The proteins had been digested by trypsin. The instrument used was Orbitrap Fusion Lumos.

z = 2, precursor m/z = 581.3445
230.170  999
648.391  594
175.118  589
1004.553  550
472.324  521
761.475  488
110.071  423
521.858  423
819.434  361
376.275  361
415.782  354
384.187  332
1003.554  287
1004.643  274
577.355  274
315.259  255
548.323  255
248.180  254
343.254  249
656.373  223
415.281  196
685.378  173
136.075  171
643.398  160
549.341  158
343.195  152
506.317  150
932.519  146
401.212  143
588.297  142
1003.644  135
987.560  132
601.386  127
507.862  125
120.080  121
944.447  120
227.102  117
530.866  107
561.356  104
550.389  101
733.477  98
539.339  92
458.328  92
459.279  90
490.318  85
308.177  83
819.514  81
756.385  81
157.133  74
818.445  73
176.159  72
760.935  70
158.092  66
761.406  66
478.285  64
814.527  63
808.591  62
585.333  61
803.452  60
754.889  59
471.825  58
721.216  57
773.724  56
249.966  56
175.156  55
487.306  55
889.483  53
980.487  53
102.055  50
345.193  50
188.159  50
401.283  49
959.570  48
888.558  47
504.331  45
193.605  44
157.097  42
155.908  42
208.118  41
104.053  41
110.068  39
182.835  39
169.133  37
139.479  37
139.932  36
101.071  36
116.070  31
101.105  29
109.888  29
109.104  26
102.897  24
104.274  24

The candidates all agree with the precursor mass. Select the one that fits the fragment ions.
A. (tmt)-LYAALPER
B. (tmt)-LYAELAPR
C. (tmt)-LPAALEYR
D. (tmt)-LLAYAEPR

Choice A ((tmt)-LYAALPER). Matched b and y ion counts: 11 for A, 8 for B, 4 for C and 6 for D.

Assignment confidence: 0.99
Ions assigned:
* 175.118 = y1
* 401.212 = y3
* 585.333 = y5
* 656.373 = y6
* 819.434 = y7
* 343.254 = b1
* 506.317 = b2
* 577.355 = b3
* 648.391 = b4
* 761.475 = b5
* 987.560 = b7
* 158.092 = y1-17
* 384.187 = y3-17
* 315.259 = a1
* 733.477 = a5
* 959.570 = a7
* 102.055 = imm. E
* 136.075 = imm. Y
* 230.170 = intact tag